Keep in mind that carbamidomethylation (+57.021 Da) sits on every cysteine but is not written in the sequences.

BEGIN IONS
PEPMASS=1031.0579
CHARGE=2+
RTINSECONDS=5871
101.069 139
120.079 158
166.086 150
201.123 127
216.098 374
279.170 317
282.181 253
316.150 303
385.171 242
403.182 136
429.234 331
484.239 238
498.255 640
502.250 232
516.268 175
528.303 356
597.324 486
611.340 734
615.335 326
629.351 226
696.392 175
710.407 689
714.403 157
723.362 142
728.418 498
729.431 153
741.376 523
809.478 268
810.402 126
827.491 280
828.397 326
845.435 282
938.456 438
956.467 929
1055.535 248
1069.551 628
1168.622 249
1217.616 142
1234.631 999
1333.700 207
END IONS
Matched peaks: Q immonium (101.07); F immonium (120.08); y1 (166.09); y2 (279.17); b3-18 (282.18); int(ISD) (316.15); int(SISD) (403.18); int(ISDL) (429.23); b5-18 (484.24); b5 (502.25); b6-18 (597.32); b6 (615.34); b7-18 (710.41); b7 (728.42); b8-18 (809.48); b8 (827.49); y11-17 (1217.62); y11 (1234.63); y12 (1333.70)
Match: VSISDLLVPKDLGTESQIF, probability 90%
Mods: none; Calculated mass: 2060.1041 Da; Mass error: -1.4 ppm; Share of listed intensity explained: 46%; Bond coverage: 6 of 18; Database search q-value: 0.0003; From protein: Rab GDP dissociation inhibitor beta (GDI2, P50395); Neutral mass: 2060.101 Da; Residues the ladder does not order: V1-D5, P9-Q17

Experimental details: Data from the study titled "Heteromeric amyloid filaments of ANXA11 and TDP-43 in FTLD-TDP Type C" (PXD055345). The analysed material came from Homo sapiens. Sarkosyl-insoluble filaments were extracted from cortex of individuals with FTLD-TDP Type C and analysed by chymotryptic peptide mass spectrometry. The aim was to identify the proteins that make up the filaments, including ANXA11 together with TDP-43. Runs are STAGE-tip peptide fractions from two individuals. Experimental condition: material: prefrontal cortex, sarkosyl-insoluble filament extract; clinical group: FTLD-TDP type C; extract: sarkosyl-insoluble, chymotrypsin digest; fraction: 1. enzyme=chymotrypsin. Note that the data were acquired on Q Exactive Plus with HCD fragmentation.